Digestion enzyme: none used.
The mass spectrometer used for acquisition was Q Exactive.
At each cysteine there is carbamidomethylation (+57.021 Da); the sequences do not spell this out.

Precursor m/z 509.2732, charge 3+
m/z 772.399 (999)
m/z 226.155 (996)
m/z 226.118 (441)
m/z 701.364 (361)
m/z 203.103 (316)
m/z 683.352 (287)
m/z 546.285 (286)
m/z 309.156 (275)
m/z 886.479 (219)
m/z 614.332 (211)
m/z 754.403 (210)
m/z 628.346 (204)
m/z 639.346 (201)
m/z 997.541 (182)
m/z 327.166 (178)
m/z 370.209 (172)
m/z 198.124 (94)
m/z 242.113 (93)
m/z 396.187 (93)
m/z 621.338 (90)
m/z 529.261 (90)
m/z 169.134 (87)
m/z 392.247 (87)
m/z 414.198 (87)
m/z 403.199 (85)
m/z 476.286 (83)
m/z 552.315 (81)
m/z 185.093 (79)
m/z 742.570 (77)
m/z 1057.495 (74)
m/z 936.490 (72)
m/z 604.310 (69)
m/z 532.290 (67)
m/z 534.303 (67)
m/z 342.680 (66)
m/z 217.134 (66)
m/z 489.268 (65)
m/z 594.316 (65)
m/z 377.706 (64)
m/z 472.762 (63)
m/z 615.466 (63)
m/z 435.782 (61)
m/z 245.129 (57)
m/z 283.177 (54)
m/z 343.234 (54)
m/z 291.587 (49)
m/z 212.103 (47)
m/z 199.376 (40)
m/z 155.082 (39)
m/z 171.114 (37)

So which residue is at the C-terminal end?
P, that is, proline.

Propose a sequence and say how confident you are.
SGPKPFSAPKPQTSP (confident)

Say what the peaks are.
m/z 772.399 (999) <b8+>
m/z 226.155 (996) <int. PK>
m/z 226.118 (441) <int. PQ>
m/z 701.364 (361) <b7+>
m/z 203.103 (316) <y2+>
m/z 683.352 (287) <b7-H2O+>
m/z 546.285 (286) <n/a>
m/z 309.156 (275) <int. PQT-H2O>
m/z 886.479 (219) <n/a>
m/z 614.332 (211) <b6+>
m/z 754.403 (210) <y7+>
m/z 628.346 (204) <int. PKPFSA>
m/z 639.346 (201) <y6-H2O+>
m/z 997.541 (182) <b10+>
m/z 327.166 (178) <int. PQT>
m/z 370.209 (172) <b4+>
m/z 198.124 (94) <int. PQ-CO>
m/z 242.113 (93) <b3+>
m/z 396.187 (93) <n/a>
m/z 621.338 (90) <n/a>
m/z 529.261 (90) <y5+>
m/z 169.134 (87) <n/a>
m/z 392.247 (87) <n/a>
m/z 414.198 (87) <y4-H2O+>
m/z 403.199 (85) <int. PFSA>
m/z 476.286 (83) <n/a>
m/z 552.315 (81) <int. PKPQT>
m/z 185.093 (79) <y2-H2O+>
m/z 742.570 (77) <n/a>
m/z 1057.495 (74) <n/a>
m/z 936.490 (72) <n/a>
m/z 604.310 (69) <n/a>
m/z 532.290 (67) <n/a>
m/z 534.303 (67) <n/a>
m/z 342.680 (66) <n/a>
m/z 217.134 (66) <int. PF-CO>
m/z 489.268 (65) <n/a>
m/z 594.316 (65) <n/a>
m/z 377.706 (64) <y7++>
m/z 472.762 (63) <n/a>
m/z 615.466 (63) <n/a>
m/z 435.782 (61) <n/a>
m/z 245.129 (57) <int. PF>
m/z 283.177 (54) <int. GPK>
m/z 343.234 (54) <n/a>
m/z 291.587 (49) <n/a>
m/z 212.103 (47) <n/a>
m/z 199.376 (40) <n/a>
m/z 155.082 (39) <int. GP>
m/z 171.114 (37) <n/a>

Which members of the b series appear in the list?
b3, b4, b6, b7, b8 and b10.

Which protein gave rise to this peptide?
Adenylyl cyclase-associated protein 1 (Cap1, P40124, Mus musculus), residues 294 to 308.